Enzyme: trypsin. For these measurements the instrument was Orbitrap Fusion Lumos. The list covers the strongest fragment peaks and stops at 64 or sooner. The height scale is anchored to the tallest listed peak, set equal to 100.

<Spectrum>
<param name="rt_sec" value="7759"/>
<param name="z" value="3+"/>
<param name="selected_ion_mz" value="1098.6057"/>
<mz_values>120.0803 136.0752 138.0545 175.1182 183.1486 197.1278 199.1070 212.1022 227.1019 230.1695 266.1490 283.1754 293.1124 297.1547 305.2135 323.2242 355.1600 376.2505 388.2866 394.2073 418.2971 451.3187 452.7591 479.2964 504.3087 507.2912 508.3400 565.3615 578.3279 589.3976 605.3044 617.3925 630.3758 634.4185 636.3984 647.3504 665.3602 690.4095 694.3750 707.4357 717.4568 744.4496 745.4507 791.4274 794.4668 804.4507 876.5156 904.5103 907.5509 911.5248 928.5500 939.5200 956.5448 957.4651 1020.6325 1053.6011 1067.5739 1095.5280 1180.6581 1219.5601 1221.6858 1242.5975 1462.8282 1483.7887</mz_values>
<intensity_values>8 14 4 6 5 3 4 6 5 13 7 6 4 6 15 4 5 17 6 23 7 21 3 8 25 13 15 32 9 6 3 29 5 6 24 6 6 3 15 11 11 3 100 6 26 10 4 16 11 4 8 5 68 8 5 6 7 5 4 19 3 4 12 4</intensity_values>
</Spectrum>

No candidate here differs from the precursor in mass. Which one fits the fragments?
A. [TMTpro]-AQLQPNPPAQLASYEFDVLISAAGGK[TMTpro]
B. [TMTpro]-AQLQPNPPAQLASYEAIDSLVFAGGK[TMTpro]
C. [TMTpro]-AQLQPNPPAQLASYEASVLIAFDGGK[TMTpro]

It is A, [TMTpro]-AQLQPNPPAQLASYEFDVLISAAGGK[TMTpro].

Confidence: 0.99
Marked peaks:
ion	m/z
y1	451.3187
y2	508.3400
y3	565.3615
y4	636.3984
y5	707.4357
y6	794.4668
y7	907.5509
y8	1020.6325
b1	376.2505
b2	504.3087
b3	617.3925
b4	745.4507
b6	956.5448
b7	1053.6011
b9	1221.6858
b11	1462.8282
y5-NH3	690.4095
b6-NH3	939.5200
a3	589.3976
a4	717.4568
a6	928.5500
int. PN	212.1022
int. PPA	266.1490
int. YE	293.1124
int. PAQ	297.1547
int. PPAQ	394.2073
int. PPAQL	507.2912
int. PPAQLA	578.3279
int. PNPPAQ	605.3044
F immonium	120.0803
Y immonium	136.0752
intact tag	305.2135